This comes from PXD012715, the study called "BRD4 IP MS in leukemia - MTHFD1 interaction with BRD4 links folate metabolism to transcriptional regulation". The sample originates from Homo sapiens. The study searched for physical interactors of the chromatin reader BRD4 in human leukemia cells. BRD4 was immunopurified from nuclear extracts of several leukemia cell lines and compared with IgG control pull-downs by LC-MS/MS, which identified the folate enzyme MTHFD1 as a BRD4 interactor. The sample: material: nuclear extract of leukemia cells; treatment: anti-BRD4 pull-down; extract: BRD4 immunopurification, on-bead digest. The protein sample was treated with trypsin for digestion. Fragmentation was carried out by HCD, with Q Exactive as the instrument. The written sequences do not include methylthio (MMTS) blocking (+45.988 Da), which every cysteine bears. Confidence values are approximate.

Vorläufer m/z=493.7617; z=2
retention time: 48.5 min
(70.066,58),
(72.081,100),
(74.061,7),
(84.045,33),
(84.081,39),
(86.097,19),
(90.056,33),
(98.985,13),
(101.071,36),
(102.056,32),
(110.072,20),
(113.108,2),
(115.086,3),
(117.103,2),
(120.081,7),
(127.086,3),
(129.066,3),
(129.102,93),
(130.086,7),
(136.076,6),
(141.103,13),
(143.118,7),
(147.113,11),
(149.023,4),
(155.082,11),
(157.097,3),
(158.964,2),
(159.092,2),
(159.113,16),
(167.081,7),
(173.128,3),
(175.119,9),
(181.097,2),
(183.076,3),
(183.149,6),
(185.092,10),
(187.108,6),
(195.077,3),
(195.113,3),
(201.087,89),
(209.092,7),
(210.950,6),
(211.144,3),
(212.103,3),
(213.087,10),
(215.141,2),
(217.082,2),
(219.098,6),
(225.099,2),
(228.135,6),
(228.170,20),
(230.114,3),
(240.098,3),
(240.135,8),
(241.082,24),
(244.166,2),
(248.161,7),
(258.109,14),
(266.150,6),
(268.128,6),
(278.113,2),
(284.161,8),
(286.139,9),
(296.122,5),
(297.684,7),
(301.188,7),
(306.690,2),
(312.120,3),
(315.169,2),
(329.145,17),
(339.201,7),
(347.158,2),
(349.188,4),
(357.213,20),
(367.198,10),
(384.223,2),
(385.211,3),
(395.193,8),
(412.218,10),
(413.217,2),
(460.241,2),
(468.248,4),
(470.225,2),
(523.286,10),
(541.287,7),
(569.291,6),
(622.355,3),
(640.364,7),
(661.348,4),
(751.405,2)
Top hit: VKEPSVQEA [very high]
Elemental formula: C42H71N11O16
Intensity explained: 53%
Cleavages seen: 6 of 8
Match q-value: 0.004
Source protein: Serine/arginine repetitive matrix protein 1 (SRRM1, Q8IYB3)
Organism: Homo sapiens
Peptide ends: one end was not made by the enzyme
Residues the ladder does not order: V1-K2, P4-S5
Identified fragments:
mz,ion
70.066,immonium P
72.081,immonium V
84.045,immonium E-H2O
84.081,immonium K-NH3
90.056,y1
101.071,immonium Q
102.056,immonium E
201.087,y2-H2O
211.144,b2-NH3
219.098,y2
228.170,b2
266.150,internal PSV-H2O
284.161,internal PSV
315.169,internal SVQ
329.145,y3-H2O
339.201,b3-H2O
347.158,y3
357.213,b3
412.218,internal PSVQ
523.286,b5-H2O
541.287,b5
622.355,b6-H2O
640.364,b6
751.405,b7-NH3